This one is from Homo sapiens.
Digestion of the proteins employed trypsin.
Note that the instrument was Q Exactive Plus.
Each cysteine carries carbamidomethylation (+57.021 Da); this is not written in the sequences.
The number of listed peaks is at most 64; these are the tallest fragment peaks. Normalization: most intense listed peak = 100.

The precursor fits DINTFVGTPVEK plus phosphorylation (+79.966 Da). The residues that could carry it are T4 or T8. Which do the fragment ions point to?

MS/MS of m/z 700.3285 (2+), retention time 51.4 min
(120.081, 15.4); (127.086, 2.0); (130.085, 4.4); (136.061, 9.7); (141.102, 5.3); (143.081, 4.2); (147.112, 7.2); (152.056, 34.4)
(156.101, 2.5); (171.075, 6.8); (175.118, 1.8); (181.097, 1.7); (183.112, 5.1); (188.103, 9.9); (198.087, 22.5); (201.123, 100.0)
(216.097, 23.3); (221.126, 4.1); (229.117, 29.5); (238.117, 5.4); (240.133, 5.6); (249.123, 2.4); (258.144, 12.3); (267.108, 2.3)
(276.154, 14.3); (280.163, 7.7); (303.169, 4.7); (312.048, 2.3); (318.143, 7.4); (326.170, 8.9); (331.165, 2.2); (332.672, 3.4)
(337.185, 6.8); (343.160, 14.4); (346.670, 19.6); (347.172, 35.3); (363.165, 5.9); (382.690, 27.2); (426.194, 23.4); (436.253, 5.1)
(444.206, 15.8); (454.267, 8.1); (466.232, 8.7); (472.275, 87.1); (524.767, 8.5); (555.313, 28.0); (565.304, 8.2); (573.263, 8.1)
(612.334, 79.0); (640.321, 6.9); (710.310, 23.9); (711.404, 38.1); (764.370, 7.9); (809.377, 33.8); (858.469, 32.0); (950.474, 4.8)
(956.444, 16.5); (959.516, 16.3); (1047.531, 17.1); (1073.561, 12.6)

Checked against y6 at 710.310, y7 at 809.377 and y8 at 956.444: T8 fits, no fit for T4. T8 bears the modification, and the peptide is DINTFVGT[Phospho]PVEK.

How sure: 99%
Fragment ions:
147.11,y1
276.15,y2
472.28,y4
710.31,y6
809.38,y7
956.44,y8
229.12,b2
343.16,b3
444.21,b4
130.09,y1-NH3
258.14,y2-H2O
454.27,y4-H2O
555.31,y5-H3PO4
612.33,y6-H3PO4
711.40,y7-H3PO4
858.47,y8-H3PO4
959.52,y9-H3PO4
1073.56,y10-H3PO4
426.19,b4-H2O
573.26,b5-H2O
201.12,a2
188.10,internal-NT-CO
198.09,internal-NT-H2O
216.10,internal-NT
221.13,internal-TF-CO
249.12,internal-TF
326.17,internal-PVE
363.17,internal-NTF
120.08,imm F